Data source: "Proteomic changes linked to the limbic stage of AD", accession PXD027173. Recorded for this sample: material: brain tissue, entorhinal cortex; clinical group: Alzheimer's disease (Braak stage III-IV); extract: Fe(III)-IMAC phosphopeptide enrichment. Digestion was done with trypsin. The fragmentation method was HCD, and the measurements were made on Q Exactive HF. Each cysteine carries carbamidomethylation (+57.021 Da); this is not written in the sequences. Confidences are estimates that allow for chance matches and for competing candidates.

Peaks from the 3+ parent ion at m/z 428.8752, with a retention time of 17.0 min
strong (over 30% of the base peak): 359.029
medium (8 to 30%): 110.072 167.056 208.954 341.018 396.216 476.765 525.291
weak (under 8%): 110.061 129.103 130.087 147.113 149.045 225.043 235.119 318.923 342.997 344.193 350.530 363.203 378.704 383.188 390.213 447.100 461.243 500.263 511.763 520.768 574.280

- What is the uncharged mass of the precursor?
  1283.604 Da; that is (m/z − 1.00728) times 3.

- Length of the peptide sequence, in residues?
  It has 11 residues.

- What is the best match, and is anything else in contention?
  HPPVS[Phospho]PGRTEK 99%

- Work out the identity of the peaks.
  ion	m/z
imm. H	110.07
y10-H3PO4++	525.29
precursor-H3PO4+++	396.22
y9-H3PO4++	476.77
y6++	344.19
b2	235.12
y10++	574.28
y1-H2O	129.10
y1	147.11
y1-NH3	130.09
y7-H3PO4++	378.70
b5-H3PO4	500.26
y10+++	383.19
b10-H3PO4++	520.77